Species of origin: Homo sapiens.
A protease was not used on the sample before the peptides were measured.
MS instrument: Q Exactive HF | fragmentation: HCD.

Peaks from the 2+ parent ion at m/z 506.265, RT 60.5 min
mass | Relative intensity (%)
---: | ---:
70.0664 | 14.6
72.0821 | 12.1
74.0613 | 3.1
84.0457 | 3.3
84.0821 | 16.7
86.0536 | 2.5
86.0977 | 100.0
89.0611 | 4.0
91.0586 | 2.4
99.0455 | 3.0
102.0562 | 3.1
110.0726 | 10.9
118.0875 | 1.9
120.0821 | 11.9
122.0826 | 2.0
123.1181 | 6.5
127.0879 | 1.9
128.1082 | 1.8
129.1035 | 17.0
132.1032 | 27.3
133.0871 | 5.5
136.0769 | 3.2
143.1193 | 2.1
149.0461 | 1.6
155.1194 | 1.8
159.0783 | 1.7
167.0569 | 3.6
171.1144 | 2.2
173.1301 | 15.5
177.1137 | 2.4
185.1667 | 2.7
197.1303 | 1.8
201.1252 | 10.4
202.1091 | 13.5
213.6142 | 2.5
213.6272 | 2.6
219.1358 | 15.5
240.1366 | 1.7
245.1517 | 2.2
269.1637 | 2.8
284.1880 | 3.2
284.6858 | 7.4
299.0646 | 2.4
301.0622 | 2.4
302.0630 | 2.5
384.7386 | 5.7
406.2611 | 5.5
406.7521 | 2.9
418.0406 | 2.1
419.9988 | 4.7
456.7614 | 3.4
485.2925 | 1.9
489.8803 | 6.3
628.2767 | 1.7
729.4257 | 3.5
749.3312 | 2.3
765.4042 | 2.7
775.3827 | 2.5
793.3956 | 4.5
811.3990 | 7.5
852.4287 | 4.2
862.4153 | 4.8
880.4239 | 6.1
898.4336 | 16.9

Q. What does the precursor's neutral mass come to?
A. A neutral mass of 1010.515 Da follows from (m/z − 1.00728) × 2.

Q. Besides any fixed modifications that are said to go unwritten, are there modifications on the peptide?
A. No modification to report.

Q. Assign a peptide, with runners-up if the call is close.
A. ISFRDSSSL (0.98)

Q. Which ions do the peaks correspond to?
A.
- immonium L/I, 86.10
- immonium F, 120.08
- y1, 132.10
- a2, 173.13
- b2, 201.13
- y2, 219.14
- a7, 765.40
- b7-H2O, 775.38
- b7, 793.40
- y7, 811.40
- a8, 852.43
- b8-H2O, 862.42
- b8, 880.42
- y8, 898.43

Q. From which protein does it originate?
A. AP-3 complex subunit mu-2 (AP3M2, P53677), residues 280 to 288.

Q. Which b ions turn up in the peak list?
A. b2, b7 and b8.